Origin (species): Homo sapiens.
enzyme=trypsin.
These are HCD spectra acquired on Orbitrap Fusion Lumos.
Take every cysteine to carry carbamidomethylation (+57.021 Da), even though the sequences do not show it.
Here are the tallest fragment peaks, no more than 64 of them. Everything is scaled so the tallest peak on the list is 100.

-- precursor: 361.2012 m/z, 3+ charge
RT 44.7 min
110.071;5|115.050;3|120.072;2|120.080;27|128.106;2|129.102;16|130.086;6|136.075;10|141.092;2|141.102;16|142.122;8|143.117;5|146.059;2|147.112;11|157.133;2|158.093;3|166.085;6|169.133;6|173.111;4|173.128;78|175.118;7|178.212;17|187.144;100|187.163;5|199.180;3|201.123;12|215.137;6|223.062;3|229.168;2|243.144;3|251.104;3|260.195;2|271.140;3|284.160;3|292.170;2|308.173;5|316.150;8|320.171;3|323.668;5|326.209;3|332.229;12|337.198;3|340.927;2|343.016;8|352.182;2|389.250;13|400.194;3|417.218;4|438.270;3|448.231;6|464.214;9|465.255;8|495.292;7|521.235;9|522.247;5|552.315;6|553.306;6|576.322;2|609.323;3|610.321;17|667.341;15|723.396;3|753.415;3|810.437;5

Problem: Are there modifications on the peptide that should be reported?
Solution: Yes, this peptide carries a diglycine remnant of ubiquitin on K7.

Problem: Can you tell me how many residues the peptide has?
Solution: 8 residues.

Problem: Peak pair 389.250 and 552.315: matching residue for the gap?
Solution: The match is tyrosine (Y): gap 163.065, residue mass 163.063.

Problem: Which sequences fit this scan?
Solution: TISLDYK[GG]K, confident

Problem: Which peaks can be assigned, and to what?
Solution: y1 at 147.112, y2 at 389.250, y3 at 552.315, y4 at 667.341, b2 at 215.137, y1-H2O at 129.102, y1-NH3 at 130.086, b3-H2O at 284.160, a2 at 187.144, internal SLD at 316.150, internal DYK[GG] at 521.235, Y immonium at 136.075